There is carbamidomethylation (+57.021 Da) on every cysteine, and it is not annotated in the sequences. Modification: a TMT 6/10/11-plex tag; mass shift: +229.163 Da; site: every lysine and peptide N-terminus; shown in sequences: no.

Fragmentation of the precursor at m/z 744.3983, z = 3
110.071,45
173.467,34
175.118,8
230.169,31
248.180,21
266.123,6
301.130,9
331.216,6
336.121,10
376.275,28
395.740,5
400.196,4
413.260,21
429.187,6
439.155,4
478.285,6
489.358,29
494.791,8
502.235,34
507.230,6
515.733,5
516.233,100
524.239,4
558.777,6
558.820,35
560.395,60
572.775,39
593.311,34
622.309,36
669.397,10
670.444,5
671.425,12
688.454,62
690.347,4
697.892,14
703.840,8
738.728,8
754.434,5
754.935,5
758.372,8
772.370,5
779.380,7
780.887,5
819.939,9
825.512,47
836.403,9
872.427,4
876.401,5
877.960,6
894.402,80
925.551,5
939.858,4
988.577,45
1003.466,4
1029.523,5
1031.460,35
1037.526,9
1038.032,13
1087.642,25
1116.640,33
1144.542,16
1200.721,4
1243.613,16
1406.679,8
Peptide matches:
- TFN(deam)GEDHIVYHQALK (0.99)
PTMs: deamidation on N3
Molecular formula: C96[13C]8H157N23[15N]2O29
Bonds covered: 13 of 14
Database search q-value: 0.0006
From protein: Uncharacterized protein (CTHT_0000880, G0RYX1)
Location: 556-570
Ion assignments:
110.071,45 = immonium H
173.467,34 = ?
175.118,8 = ?
230.169,31 = whole tag
248.180,21 = ?
266.123,6 = int(HQ)
301.130,9 = int(YH)
331.216,6 = b1
336.121,10 = ?
376.275,28 = y1
395.740,5 = ?
400.196,4 = int(VYH)
413.260,21 = y5++
429.187,6 = int(YHQ)
439.155,4 = int(GEDH)
478.285,6 = b2
489.358,29 = y2
494.791,8 = y6++
502.235,34 = ?
507.230,6 = b7-H2O++
515.733,5 = ?
516.233,100 = b7++
524.239,4 = ?
558.777,6 = ?
558.820,35 = ?
560.395,60 = y3
572.775,39 = b8++
593.311,34 = b3
622.309,36 = b9++
669.397,10 = y9++
670.444,5 = y4-H2O
671.425,12 = y4-NH3
688.454,62 = y4
690.347,4 = ?
697.892,14 = ?
703.840,8 = b10++
738.728,8 = p-NH3+++
754.434,5 = ?
754.935,5 = ?
758.372,8 = ?
772.370,5 = b11++
779.380,7 = b5
780.887,5 = ?
819.939,9 = y12++
825.512,47 = y5
836.403,9 = b12++
872.427,4 = ?
876.401,5 = ?
877.960,6 = ?
894.402,80 = b6
925.551,5 = ?
939.858,4 = ?
988.577,45 = y6
1003.466,4 = a7
1029.523,5 = ?
1031.460,35 = b7
1037.526,9 = ?
1038.032,13 = ?
1087.642,25 = y7
1116.640,33 = ?
1144.542,16 = b8
1200.721,4 = y8
1243.613,16 = b9
1406.679,8 = b10

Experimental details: Organism of origin: Thermochaetoides thermophila. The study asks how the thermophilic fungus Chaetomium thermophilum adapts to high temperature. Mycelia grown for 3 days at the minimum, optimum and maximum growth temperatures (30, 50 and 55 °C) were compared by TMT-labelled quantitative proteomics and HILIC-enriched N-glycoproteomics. Protease: trypsin. These are HCD spectra acquired on Q Exactive Plus.